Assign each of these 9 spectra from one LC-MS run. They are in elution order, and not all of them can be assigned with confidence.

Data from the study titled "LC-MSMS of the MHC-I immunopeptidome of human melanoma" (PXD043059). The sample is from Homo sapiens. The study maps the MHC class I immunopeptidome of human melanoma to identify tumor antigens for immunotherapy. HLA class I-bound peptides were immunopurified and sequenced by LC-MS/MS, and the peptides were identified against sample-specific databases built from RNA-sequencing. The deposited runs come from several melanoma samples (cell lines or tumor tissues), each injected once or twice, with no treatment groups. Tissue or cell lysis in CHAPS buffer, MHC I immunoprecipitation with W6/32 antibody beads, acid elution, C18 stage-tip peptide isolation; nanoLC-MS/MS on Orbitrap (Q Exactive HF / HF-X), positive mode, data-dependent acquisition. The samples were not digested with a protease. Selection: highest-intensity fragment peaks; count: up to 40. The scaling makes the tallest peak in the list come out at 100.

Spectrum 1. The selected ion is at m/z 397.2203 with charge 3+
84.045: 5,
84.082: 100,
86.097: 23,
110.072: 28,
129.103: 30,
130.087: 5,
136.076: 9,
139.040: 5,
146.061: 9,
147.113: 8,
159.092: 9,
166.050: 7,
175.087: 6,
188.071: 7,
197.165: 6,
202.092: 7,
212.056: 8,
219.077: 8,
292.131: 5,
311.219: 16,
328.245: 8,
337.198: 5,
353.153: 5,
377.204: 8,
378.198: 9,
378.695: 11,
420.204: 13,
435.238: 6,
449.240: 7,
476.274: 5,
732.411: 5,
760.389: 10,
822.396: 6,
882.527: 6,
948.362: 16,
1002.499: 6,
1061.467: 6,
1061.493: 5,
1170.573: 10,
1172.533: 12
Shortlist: unknown

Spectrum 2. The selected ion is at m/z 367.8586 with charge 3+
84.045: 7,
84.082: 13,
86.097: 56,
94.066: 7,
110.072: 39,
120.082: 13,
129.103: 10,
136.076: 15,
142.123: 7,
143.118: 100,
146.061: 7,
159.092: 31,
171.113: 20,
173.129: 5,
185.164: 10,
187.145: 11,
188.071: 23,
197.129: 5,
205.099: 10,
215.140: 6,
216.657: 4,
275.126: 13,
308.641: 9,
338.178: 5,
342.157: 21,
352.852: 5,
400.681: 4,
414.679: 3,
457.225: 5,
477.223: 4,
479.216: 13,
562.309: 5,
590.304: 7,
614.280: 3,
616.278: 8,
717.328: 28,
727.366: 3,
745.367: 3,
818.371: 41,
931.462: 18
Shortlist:
1. AVLTTHHHW	99%
PTMs: none
Formula: C51H72N16O12
Matched intensity: 74%
Bonds covered: 7 of 8
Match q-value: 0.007
Peak annotations: a2 143.118 | Imm-L/I 86.097 | y6 818.371 | Imm-H 110.072 | Imm-W 159.092 | y5 717.328 | y2 342.157 | b2 171.113 | y7 931.462 | y3 479.216 | internal HH 275.126 | internal LT-CO 187.145 | y1 205.099 | y4++ 308.641 | y4 616.278 | internal LT 215.140 | y7-H2O++ 457.225 | internal LT-H2O 197.129 | y6-H2O++ 400.681 | internal TTHH 477.223

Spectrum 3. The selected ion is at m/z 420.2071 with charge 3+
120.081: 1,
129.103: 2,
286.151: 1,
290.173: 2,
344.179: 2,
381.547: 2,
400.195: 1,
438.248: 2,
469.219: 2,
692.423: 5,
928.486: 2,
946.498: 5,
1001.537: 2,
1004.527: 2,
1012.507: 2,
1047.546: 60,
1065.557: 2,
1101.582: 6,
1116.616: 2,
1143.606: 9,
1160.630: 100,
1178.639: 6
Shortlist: unassigned

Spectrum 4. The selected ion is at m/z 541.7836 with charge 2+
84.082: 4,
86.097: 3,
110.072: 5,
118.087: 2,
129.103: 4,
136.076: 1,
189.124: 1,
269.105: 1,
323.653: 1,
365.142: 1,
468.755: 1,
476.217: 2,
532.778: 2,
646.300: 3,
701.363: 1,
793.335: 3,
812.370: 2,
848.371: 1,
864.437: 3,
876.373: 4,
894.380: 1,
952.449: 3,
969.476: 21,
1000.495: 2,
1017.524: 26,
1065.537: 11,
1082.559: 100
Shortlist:
1. RETSFSRSI	30%
2. LDEHRDKAV	25%
More than one peptide fits the precursor and some of the fragments.
Peak annotations (top candidate): parent 1082.559 | Imm-L/I 86.097 | b7 864.437 | parent-H2O++ 532.778

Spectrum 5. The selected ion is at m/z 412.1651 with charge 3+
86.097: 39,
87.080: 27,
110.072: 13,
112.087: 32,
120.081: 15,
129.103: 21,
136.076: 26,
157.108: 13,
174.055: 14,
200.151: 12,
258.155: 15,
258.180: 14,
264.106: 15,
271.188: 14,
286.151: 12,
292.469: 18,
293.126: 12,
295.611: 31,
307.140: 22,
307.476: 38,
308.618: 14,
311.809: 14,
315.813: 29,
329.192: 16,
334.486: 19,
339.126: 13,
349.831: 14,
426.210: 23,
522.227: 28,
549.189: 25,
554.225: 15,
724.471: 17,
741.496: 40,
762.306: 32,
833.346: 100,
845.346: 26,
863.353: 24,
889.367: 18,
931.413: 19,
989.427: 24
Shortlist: unidentified

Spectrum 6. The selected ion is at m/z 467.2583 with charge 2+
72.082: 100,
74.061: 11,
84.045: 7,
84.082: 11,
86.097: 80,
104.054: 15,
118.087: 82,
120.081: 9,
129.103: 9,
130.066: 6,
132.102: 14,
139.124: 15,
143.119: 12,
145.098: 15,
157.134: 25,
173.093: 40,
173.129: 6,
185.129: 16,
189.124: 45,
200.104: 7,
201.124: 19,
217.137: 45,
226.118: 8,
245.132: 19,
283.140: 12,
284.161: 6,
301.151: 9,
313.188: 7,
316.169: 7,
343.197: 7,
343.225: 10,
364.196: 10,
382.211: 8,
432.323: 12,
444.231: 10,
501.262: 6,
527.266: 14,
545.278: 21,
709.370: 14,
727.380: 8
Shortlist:
1. MIAQTVTAV	95%
PTMs: none
Formula: C40H72N10O13S
Matched intensity: 80%
Bonds covered: 6 of 8
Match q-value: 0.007
Peak annotations: Imm-V 72.082 | y1 118.087 | Imm-L/I 86.097 | a2 217.137 | y2 189.124 | internal TA 173.093 | internal IA-CO 157.134 | b5 545.278 | internal TV 201.124 | b2 245.132 | internal IA 185.129 | Imm-M 104.054 | internal TA-CO 145.098 | b5-H2O 527.266 | internal AQT-H2O 283.140 | Imm-T 74.061 | b4 444.231 | internal AQT 301.151 | b7-H2O 727.380 | Imm-Q-NH3 84.045 | internal AQ 200.104 | internal IAQ 313.188 | b3 316.169 | internal TV-CO 173.129

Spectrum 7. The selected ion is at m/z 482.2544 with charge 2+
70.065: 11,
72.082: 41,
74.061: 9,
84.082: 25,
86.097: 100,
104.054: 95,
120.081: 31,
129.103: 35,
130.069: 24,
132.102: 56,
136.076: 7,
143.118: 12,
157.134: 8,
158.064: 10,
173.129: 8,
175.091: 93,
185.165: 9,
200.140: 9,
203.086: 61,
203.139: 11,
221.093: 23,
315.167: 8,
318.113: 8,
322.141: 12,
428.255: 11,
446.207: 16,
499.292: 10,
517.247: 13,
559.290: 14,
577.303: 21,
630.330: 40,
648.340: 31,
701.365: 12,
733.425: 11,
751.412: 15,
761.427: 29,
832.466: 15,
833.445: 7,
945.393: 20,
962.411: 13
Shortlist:
1. MALAKDMAL	99%
PTMs: none
Formula: C41H74N10O12S2
Matched intensity: 64%
Bonds covered: 7 of 8
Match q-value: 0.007
Peak annotations: Imm-L/I 86.097 | Imm-M 104.054 | a2 175.091 | b2 203.086 | y1 132.102 | b6 630.330 | y6 648.340 | y7 761.427 | Imm-K-NH3 84.082 | y5 577.303 | internal AKDM 446.207 | y8 832.466 | y5-H2O 559.290 | y2 203.139 | internal AK 200.140 | internal AKD 315.167 | internal DMA 318.113

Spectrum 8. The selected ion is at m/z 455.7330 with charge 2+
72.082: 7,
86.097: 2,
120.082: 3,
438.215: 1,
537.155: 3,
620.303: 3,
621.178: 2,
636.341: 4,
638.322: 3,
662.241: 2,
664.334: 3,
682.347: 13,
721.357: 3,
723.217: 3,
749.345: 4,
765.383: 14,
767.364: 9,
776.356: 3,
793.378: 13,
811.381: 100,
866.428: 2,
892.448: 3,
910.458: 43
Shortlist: unidentified

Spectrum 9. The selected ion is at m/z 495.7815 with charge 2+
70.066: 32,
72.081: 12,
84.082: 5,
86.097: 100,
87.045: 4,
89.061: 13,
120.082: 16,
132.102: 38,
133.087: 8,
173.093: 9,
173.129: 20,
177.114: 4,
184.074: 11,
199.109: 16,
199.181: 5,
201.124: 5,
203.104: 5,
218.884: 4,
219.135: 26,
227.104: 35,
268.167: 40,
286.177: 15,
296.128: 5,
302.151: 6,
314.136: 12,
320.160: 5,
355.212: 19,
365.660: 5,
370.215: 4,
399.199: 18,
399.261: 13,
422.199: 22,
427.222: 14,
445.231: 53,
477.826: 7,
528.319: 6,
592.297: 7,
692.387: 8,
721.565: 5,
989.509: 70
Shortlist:
1. ATLLFPESI	95%
PTMs: none
Formula: C47H75N9O14
Matched intensity: 62%
Bonds covered: 6 of 8
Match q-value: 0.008
Peak annotations: Imm-L/I 86.097 | y4 445.231 | b3-H2O 268.167 | y1 132.102 | internal PE 227.104 | Imm-P 70.066 | y2 219.135 | internal PE-CO 199.109 | Imm-F 120.082 | b3 286.177 | y4-H2O 427.222 | b4 399.261 | internal PES 314.136 | b2 173.093 | y5 592.297 | b5-H2O 528.319 | y2-H2O 201.124